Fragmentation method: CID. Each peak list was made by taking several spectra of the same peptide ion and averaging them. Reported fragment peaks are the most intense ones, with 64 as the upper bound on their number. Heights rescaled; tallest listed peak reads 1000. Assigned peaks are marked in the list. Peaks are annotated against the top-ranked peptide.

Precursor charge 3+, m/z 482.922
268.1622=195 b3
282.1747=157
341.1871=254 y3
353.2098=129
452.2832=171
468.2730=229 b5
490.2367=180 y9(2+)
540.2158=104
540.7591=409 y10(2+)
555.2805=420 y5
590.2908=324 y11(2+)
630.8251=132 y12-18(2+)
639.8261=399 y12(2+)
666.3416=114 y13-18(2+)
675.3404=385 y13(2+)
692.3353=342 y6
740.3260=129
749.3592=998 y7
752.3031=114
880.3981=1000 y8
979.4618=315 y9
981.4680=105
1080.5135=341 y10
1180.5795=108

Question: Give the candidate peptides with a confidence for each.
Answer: PAVVTVMGHVDHGK
How sure: 99%

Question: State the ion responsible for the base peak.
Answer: The ion y8 accounts for m/z 880.3981: the last 8 residues (MGHVDHGK), charge 1+.

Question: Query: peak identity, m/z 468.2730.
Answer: For m/z 468.2730, the assignment is b5: the first 5 residues (PAVVT), charge 1+.

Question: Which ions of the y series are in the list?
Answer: y3, y5, y6, y7, y8, y9, y10, y11, y12 and y13.

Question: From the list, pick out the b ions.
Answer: b3 and b5.